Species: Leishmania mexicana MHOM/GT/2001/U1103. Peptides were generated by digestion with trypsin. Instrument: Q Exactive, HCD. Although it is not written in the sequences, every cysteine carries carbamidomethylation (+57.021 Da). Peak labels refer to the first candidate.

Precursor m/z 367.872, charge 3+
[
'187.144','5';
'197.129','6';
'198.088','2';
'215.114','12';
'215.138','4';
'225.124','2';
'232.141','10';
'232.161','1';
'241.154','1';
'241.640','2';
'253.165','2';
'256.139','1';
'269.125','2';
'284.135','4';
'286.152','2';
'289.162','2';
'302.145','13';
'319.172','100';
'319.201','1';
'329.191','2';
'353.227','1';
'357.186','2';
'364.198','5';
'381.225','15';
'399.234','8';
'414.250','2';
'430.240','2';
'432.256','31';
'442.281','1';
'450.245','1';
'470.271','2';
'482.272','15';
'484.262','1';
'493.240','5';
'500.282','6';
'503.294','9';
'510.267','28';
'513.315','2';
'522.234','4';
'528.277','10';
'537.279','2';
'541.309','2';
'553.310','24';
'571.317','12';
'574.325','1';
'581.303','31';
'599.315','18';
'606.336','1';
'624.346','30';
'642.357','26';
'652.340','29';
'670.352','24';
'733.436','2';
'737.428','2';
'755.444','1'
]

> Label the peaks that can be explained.
y2	232.14
y3	319.17
y4	432.26
y5	503.29
y6	574.33
y8++	430.24
b3	399.23
b4	528.28
b5	599.32
b6	670.35
y2-NH3	215.11
y3-NH3	302.15
y4-H2O	414.25
b2-H2O	225.12
b3-H2O	381.23
b4-H2O	510.27
b5-H2O	581.30
b6-H2O	652.34
a2	215.14
a4	500.28
a5	571.32
a6	642.36
int. RE	286.15
int. REA	357.19
int. LREA	470.27

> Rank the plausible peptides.
1) ELREAAISGR (prob. 0.99)

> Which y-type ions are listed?
y2, y3, y4, y5, y6 and y8.

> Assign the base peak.
m/z 319.172 corresponds to y3, i.e. the last 3 residues (SGR), charge 1+.

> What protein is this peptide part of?
60S acidic ribosomal protein P0 (LMXM_27_1380, E8NHJ8), residues 273 to 282; it is shared, with other genes numbering 1.